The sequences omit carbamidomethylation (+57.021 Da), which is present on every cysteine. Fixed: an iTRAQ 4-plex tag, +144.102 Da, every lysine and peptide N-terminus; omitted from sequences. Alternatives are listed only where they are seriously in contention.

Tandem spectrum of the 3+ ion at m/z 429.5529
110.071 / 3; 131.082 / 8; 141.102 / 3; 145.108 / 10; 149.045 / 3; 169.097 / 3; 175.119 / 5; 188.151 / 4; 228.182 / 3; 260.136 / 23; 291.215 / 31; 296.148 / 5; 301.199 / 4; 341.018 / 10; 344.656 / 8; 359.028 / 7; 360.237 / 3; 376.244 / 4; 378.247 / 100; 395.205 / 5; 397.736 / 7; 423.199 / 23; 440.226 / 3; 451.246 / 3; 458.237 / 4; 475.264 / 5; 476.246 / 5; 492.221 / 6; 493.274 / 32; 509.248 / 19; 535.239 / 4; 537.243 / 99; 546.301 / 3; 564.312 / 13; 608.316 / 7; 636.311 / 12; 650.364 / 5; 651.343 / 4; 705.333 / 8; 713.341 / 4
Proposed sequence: DYNVSAN(deam)SK
Probability correct: 99%
Chemical formula: C49[13C]6H87N13[15N]2O20
Calculated mass: 1285.6394 Da
Error: -1.9 ppm
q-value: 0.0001
Taxon: Mus musculus
Order taken from the database: none
Annotated peaks:
110.071 / 3 (?); 131.082 / 8 (?); 141.102 / 3 (?); 145.108 / 10 (cleaved tag); 149.045 / 3 (?); 169.097 / 3 (?); 175.119 / 5 (?); 188.151 / 4 (?); 228.182 / 3 (?); 260.136 / 23 (b1); 291.215 / 31 (y1); 296.148 / 5 (?); 301.199 / 4 (?); 341.018 / 10 (?); 344.656 / 8 (?); 359.028 / 7 (?); 360.237 / 3 (y2-H2O); 376.244 / 4 (?); 378.247 / 100 (y2); 395.205 / 5 (a2); 397.736 / 7 (?); 423.199 / 23 (b2); 440.226 / 3 (?); 451.246 / 3 (?); 458.237 / 4 (?); 475.264 / 5 (y3-H2O); 476.246 / 5 (y3-NH3); 492.221 / 6 (?); 493.274 / 32 (y3); 509.248 / 19 (a3); 535.239 / 4 (?); 537.243 / 99 (b3); 546.301 / 3 (y4-H2O); 564.312 / 13 (y4); 608.316 / 7 (a4); 636.311 / 12 (b4); 650.364 / 5 (?); 651.343 / 4 (y5); 705.333 / 8 (b5-H2O); 713.341 / 4 (?)

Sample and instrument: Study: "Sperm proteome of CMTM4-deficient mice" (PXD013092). Source organism: Mus musculus. Cmtm4 knockout mice made by CRISPR-Cas9 show male infertility. Sperm proteins from pooled knockout and wild-type mice were compared by iTRAQ-labelled quantitative proteomics. Experimental condition: material: sperm; itraq mix: Cmtm4 knockout and wild type. Protease: trypsin. Which instrument? Q Exactive.